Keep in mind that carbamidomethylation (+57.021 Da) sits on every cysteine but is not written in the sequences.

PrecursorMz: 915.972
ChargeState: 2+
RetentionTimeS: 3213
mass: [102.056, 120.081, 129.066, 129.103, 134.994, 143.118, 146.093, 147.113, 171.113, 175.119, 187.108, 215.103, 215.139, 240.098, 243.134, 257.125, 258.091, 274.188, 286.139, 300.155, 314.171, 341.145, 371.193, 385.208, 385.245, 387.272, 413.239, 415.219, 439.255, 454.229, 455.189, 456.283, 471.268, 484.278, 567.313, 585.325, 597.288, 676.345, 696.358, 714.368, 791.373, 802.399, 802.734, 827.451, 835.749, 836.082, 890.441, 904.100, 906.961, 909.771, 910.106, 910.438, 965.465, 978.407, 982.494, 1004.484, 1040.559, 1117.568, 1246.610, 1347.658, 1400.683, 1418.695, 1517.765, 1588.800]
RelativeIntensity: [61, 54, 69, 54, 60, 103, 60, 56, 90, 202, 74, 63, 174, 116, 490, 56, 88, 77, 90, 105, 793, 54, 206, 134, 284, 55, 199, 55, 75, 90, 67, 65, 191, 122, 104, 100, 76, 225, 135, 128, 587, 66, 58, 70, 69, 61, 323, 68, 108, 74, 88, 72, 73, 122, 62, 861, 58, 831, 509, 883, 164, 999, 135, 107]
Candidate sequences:
  IEAVATELNVDCEIVR - 99%
Chemical formula: C77H131N21O28S; Backbone bonds with an ion: 13 of 15; Protein: Highly divergent homeobox (HDX, Q7Z353); Protein positions: 469-484; Species: Homo sapiens
Fragment assignments: 1418.695: y12, 1347.658: y11, 1004.484: y8, 1117.568: y9, 314.171: b3, 791.373: y6, 1246.610: y10, 243.134: b2, 890.441: y7, 385.245: a4, 676.345: y5, 371.193: EAVA internal, 175.119: y1, 413.239: b4, 215.139: a2, 1400.683: y12-H2O, 696.358: b7-H2O, 1517.765: y13, 714.368: b7, 484.278: b5, 906.961: p-H2O^2, 1588.800: y14, 300.155: EAV internal, 567.313: b6-H2O, 143.118: AV-CO internal, 585.325: b6, 171.113: AV internal, 274.188: y2, 187.108: VD-CO internal, 827.451: b8, 456.283: a5, 215.103: VD internal, 102.056: immonium E, 1040.559: b10, 415.219: ATEL internal, 387.272: y3

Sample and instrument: In terms of species, the sample is from Homo sapiens. Digested with trypsin. Which fragmentation method? HCD.